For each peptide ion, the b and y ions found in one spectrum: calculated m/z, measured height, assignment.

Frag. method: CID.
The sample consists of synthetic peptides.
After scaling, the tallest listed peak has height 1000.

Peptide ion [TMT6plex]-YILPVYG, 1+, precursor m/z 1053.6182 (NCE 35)
393.234 | 230 <b1>
435.224 | 20 <y4>
506.318 | 450 <b2>
548.308 | 20 <y5>
619.402 | 1000 <b3>
716.454 | 60 <b4>
815.523 | 350 <b5>
978.586 | 310 <b6>

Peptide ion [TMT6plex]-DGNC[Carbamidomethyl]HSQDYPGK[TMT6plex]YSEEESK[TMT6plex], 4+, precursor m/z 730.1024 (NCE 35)
345.197 | 30 <b1>
361.200 | 10 <y4^2+>
376.276 | 30 <y1>
407.179 | 50 <b5^2+>
450.695 | 160 <b6^2+>
463.308 | 80 <y2>
505.608 | 80 <y9^3+>
514.724 | 40 <b7^2+>
516.262 | 40 <b3>
537.959 | 80 <y10^3+>
572.238 | 500 <b8^2+>
592.350 | 80 <y3>
606.626 | 30 <b12^3+>
630.656 | 30 <y12^3+>
653.770 | 180 <b9^2+>
660.981 | 30 <b13^3+>
676.292 | 120 <b4>
689.991 | 30 <b14^3+>
702.296 | 50 <b10^2+>
721.393 | 170 <y4>
748.039 | 20 <y15^3+>
757.909 | 60 <y9^2+>
776.020 | 70 <b16^3+>
801.383 | 10 <y16^3+>
806.435 | 1000 <y10^2+>
813.351 | 100 <b5>
819.034 | 20 <b17^3+>
848.045 | 20 <b18^3+>
850.436 | 30 <y5>
858.404 | 20 <y18^3+>
887.967 | 510 <y11^2+>
900.383 | 20 <b6>
909.436 | 20 <b12^2+>
937.468 | 50 <y6>
945.480 | 230 <y12^2+>
990.967 | 10 <b13^2+>
1009.510 | 130 <y13^2+>
1053.026 | 200 <y14^2+>
1100.531 | 30 <y7>
1143.469 | 20 <b8>
1306.532 | 20 <b9>

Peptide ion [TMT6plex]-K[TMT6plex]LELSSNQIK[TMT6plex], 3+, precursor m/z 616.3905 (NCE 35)
188.642 | 14 <y1^2+>
294.218 | 113 <b1^2+>
350.760 | 99 <b2^2+>
366.234 | 14 <y4^2+>
376.276 | 732 <y1>
415.281 | 1000 <b3^2+>
471.823 | 366 <b4^2+>
489.360 | 648 <y2>
509.808 | 28 <y7^2+>
515.339 | 521 <b5^2+>
558.855 | 437 <b6^2+>
574.330 | 42 <y8^2+>
587.428 | 211 <b1>
630.872 | 14 <y9^2+>
679.906 | 1000 <b8^2+>
700.512 | 42 <b2>
731.461 | 197 <y4>
736.448 | 352 <b9^2+>
818.493 | 211 <y5>
829.555 | 155 <b3>
905.525 | 197 <y6>
942.639 | 70 <b4>
1018.609 | 127 <y7>
1029.671 | 70 <b5>
1116.703 | 28 <b6>
1147.652 | 14 <y8>
1230.746 | 28 <b7>
1260.736 | 28 <y9>

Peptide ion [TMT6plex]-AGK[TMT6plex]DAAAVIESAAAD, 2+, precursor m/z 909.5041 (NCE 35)
522.316 | 100 <b7^2+>
571.850 | 220 <b8^2+>
628.392 | 180 <b9^2+>
676.315 | 10 <y7>
692.914 | 350 <b10^2+>
715.487 | 10 <b3>
736.430 | 200 <b11^2+>
771.948 | 370 <b12^2+>
807.467 | 1000 <b13^2+>
830.514 | 150 <b4>
842.985 | 580 <b14^2+>
972.588 | 30 <b6>
1043.625 | 40 <b7>
1142.693 | 80 <b8>
1255.777 | 50 <b9>
1384.820 | 20 <b10>

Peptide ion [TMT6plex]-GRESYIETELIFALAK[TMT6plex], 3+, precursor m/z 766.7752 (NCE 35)
376.276 | 350 <y1>
389.755 | 20 <y5^2+>
411.719 | 10 <b5^2+>
443.293 | 20 <b2>
446.297 | 40 <y6^2+>
447.313 | 530 <y2>
532.782 | 100 <b7^2+>
560.397 | 480 <y3>
567.360 | 70 <y8^2+>
572.335 | 70 <b3>
583.306 | 50 <b8^2+>
617.884 | 10 <y9^2+>
631.434 | 420 <y4>
647.827 | 270 <b9^2+>
659.367 | 10 <b4>
682.405 | 20 <y10^2+>
704.370 | 1000 <b10^2+>
738.947 | 110 <y11^2+>
778.502 | 470 <y5>
820.479 | 40 <y12^2+>
822.431 | 20 <b5>
834.446 | 490 <b12^2+>
869.964 | 720 <b13^2+>
891.586 | 130 <y6>
926.506 | 440 <b14^2+>
928.516 | 10 <y14^2+>
935.515 | 10 <b6>
962.025 | 490 <b15^2+>
1004.671 | 40 <y7>
1064.557 | 20 <b7>
1133.713 | 10 <y8>
1165.605 | 10 <b8>
1234.761 | 20 <y9>
1294.648 | 20 <b9>
1407.732 | 40 <b10>
1520.816 | 20 <b11>

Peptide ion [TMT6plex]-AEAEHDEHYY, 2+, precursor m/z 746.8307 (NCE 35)
301.207 | 50 <b1>
345.145 | 30 <y2>
384.198 | 10 <b5^2+>
430.250 | 90 <b2>
441.711 | 30 <b6^2+>
482.203 | 90 <y3>
501.287 | 30 <b3>
506.233 | 140 <b7^2+>
532.209 | 10 <y8^2+>
574.762 | 1000 <b8^2+>
611.246 | 110 <y4>
630.330 | 140 <b4>
656.294 | 740 <b9^2+>
726.273 | 50 <y5>
767.389 | 70 <b5>
863.332 | 50 <y6>
882.415 | 470 <b6>
1011.458 | 300 <b7>
1063.412 | 20 <y8>
1148.517 | 30 <b8>

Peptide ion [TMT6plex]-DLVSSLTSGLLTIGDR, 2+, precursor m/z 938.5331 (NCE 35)
290.146 | 20 <y2>
345.197 | 630 <b1>
347.167 | 70 <y3>
458.281 | 660 <b2>
460.251 | 60 <y4>
516.788 | 10 <y10^2+>
557.350 | 670 <b3>
561.299 | 150 <y5>
644.382 | 280 <b4>
660.362 | 30 <y13^2+>
674.383 | 120 <y6>
709.896 | 20 <y14^2+>
731.414 | 350 <b5>
766.438 | 30 <y15^2+>
787.467 | 80 <y7>
844.498 | 550 <b6>
931.521 | 90 <y9>
945.545 | 80 <b7>
1032.578 | 740 <b8>
1089.599 | 130 <b9>
1145.652 | 340 <y11>
1202.683 | 210 <b10>
1232.684 | 500 <y12>
1315.767 | 210 <b11>
1319.717 | 1000 <y13>
1416.815 | 70 <b12>
1418.785 | 360 <y14>
1529.899 | 50 <b13>
1531.869 | 300 <y15>
1586.920 | 10 <b14>
1701.947 | 330 <b15>

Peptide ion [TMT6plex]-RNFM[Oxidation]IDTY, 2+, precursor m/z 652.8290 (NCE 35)
283.129 | 20 <y2>
386.271 | 30 <b1>
398.156 | 30 <y3>
454.255 | 30 <b5^2+>
511.768 | 1000 <b6^2+>
562.292 | 340 <b7^2+>
794.418 | 10 <b4>
907.502 | 20 <b5>
1022.529 | 20 <b6>

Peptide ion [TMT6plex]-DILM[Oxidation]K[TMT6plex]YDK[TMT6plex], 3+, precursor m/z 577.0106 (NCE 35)
188.642 | 20 <y1^2+>
345.197 | 230 <b1>
376.276 | 780 <y1>
458.281 | 80 <b2>
491.303 | 90 <y2>
506.316 | 150 <y4^2+>
538.333 | 190 <b5^2+>
619.865 | 140 <b6^2+>
636.375 | 190 <y6^2+>
654.366 | 180 <y3>
677.378 | 1000 <b7^2+>
692.917 | 320 <y7^2+>
718.401 | 160 <b4>
1353.749 | 10 <b7>

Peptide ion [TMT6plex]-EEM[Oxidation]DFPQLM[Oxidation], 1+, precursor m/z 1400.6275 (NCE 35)
488.255 | 70 <b2>
504.249 | 60 <y4>
635.291 | 30 <b3>
651.317 | 60 <y5>
750.318 | 690 <b4>
897.386 | 1000 <b5>
913.379 | 10 <y7>
994.439 | 30 <b6>
1042.422 | 20 <y8>
1122.497 | 280 <b7>
1235.582 | 930 <b8>

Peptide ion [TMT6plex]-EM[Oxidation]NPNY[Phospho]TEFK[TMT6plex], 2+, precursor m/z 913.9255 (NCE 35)
359.213 | 280 <b1>
376.276 | 270 <y1>
506.248 | 170 <b2>
523.344 | 400 <y2>
555.757 | 20 <y6^2+>
604.284 | 50 <y7^2+>
620.291 | 400 <b3>
652.387 | 120 <y3>
661.305 | 10 <y8^2+>
717.344 | 30 <b4>
734.823 | 20 <y9^2+>
753.434 | 230 <y4>
831.387 | 70 <b5>
996.464 | 100 <y5>
1074.417 | 100 <b6>
1110.507 | 120 <y6>
1175.464 | 20 <b7>
1207.560 | 1000 <y7>
1304.507 | 310 <b8>
1321.603 | 330 <y8>
1451.575 | 190 <b9>
1468.638 | 120 <y9>